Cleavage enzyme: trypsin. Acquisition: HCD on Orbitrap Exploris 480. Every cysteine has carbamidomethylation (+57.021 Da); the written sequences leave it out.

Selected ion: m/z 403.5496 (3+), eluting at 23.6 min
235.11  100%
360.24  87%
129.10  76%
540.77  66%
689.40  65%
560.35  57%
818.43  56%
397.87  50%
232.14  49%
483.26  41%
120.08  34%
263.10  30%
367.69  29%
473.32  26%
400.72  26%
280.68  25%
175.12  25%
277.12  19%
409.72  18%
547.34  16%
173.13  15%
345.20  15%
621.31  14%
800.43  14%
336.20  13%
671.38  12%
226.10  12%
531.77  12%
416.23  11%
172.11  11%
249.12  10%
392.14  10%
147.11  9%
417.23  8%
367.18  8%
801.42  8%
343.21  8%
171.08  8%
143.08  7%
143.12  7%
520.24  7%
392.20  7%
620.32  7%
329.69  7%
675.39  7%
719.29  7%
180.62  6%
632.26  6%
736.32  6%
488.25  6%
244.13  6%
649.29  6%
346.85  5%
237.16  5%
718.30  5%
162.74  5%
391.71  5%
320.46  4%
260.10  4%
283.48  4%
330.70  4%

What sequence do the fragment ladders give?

A neutral mass of 1207.627 Da follows from the precursor at m/z 403.5496 with charge 3+.

In the y series, reading runs from the C-terminus and begins at water plus a proton (19.018):
y1 175.12: +156.10 = R
y2 232.14: +57.02 = G
y3 360.24: +128.10 = K
y4 473.32: +113.08 = L/I
y5 560.35: +87.03 = S
y6 689.40: +129.05 = E
y7 818.43: +129.03 = E
Between the last y ion and the whole peptide (MH+): 390.20 = an open gap

b ions in order from the N-terminus, measured from a proton (1.007):
b2 244.13: +243.12 = possibly D + K, or R + S
b4 520.24: +276.11 = possibly E + F
b5 649.29: +129.05 = E
b6 736.32: +87.03 = S

Given the precursor mass, the b ion at 244.13 and the y ion at 818.43 break bonds that are 147.08 apart: F

That gives <243.12>FEESLKGR; these steps do not settle the rest. L stands for leucine or isoleucine, which have the same mass.

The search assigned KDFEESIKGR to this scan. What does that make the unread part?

243.12 Da is KD, whose residues add up to 243.122.
Peptide mass: 1207.620 Da (calculated).

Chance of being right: 99%
Assigned peaks: 120.08: F immonium; 172.11: y3-17^2+; 175.12: y1; 180.62: y3^2+; 232.14: y2; 235.11: DF-28 internal; 237.16: y4^2+; 244.13: b2; 249.12: FE-28 internal; 263.10: DF internal; 277.12: FE internal; 280.68: y5^2+; 336.20: y6-18^2+; 343.21: y3-17; 345.20: y6^2+; 360.24: y3; 392.14: DFE internal; 397.87: p-17^3+; 400.72: y7-18^2+; 409.72: y7^2+; 473.32: y4; 483.26: y8^2+; 520.24: b4; 531.77: y9-18^2+; 540.77: y9^2+; 560.35: y5; 632.26: b5-17; 649.29: b5; 671.38: y6-18; 689.40: y6; 719.29: b6-17; 736.32: b6; 800.43: y7-18; 801.42: y7-17; 818.43: y7